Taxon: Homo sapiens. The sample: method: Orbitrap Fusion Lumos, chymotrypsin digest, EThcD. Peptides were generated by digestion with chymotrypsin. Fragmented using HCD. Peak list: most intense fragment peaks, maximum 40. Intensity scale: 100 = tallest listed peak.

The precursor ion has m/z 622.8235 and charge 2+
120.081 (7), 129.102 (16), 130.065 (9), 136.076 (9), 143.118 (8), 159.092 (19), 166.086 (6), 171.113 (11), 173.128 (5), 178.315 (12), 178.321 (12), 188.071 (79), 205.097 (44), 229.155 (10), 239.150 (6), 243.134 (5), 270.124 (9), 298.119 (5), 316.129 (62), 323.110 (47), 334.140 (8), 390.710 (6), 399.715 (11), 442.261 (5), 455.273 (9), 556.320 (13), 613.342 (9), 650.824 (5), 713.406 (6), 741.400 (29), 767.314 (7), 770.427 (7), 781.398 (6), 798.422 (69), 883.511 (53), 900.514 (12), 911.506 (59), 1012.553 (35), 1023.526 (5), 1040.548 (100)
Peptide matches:
  VRQATGQGLEW	very high, 99%
Chemical formula: C54H85N17O17 | Monoisotopic mass: 1243.6309 Da | Intensity explained: 69% | Backbone bonds with an ion: 7 of 10 | Protein: Immunoglobulin heavy variable 1-8 (IGHV1-8, P0DP01) | Neutral mass: 1243.632 Da
Ion assignments:
y1 205.097
y2 334.140
b4 455.273
b5 556.320
b6 613.342
b7 741.400
b8 798.422
b8^2 399.715
b9 911.506
b10 1040.548
y2-H2O 316.129
b2-NH3 239.150
b8-NH3 781.398
b8-H2O^2 390.710
b10-NH3 1023.526
a7 713.406
a8 770.427
a9 883.511
a10 1012.553
internal-GL-CO 143.118
internal-GL 171.113
internal-LE 243.134
imm W 159.092